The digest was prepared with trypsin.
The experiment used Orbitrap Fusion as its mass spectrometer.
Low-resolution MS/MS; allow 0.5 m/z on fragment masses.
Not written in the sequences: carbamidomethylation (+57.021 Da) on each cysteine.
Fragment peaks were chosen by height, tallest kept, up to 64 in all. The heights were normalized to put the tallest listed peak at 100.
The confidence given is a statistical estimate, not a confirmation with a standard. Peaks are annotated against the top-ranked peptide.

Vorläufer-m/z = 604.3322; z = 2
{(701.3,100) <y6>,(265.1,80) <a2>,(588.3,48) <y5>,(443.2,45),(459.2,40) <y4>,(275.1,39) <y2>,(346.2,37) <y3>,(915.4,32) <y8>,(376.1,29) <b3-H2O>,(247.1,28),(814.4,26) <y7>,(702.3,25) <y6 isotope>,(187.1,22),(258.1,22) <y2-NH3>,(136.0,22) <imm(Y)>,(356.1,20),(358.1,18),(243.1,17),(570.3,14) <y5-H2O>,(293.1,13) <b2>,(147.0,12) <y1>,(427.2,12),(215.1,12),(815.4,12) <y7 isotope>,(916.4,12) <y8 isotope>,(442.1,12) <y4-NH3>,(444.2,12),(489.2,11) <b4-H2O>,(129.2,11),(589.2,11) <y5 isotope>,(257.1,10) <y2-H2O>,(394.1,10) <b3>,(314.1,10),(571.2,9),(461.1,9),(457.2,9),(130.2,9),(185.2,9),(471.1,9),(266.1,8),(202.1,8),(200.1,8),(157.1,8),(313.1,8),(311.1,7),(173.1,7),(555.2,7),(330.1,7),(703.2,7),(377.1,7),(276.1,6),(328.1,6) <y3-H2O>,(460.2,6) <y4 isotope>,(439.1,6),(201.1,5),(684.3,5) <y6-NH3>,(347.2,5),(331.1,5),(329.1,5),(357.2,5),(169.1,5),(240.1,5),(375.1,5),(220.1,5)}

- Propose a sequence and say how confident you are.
  #1 EYTILELAQK [0.99]